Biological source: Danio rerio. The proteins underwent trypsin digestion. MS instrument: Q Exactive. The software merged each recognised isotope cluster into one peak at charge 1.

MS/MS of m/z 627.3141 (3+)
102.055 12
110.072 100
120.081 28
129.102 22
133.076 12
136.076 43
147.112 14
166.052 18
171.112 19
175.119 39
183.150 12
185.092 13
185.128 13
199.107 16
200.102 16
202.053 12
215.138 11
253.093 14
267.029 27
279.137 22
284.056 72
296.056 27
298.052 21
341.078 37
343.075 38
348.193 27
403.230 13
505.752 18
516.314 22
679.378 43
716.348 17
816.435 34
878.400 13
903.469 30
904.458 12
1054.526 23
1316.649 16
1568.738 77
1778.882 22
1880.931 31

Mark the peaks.
y(1)+ +R 175.119 | y(3)+ +VE 403.230 | y(4)+ +I 516.314 | y(5)+ +Y 679.378 | y(6)+ +H 816.435 | y(7)+ +S 903.469 | y(12)+ 1316.649 | y(13)++ +D 716.348 | y(14)+ +H 1568.738 | y(16)+ +PL 1778.882 | b(2)+ +TP 199.107 | b(9)+ 878.400 | a(2)+ 171.112 | int HD 253.093 | imm E 102.055 | imm H 110.072 | imm Y 136.076

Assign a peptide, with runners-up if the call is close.
TPLHDGGAEVSHYIVER, firm

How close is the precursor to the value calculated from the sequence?
The calculated value is m/z 627.3148, and the resulting error is -1.0 ppm.

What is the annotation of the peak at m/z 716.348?
The peak at m/z 716.348 is y(13)++: the last 13 residues (DGGAEVSHYIVER), charge 2+.

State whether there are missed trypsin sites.
No.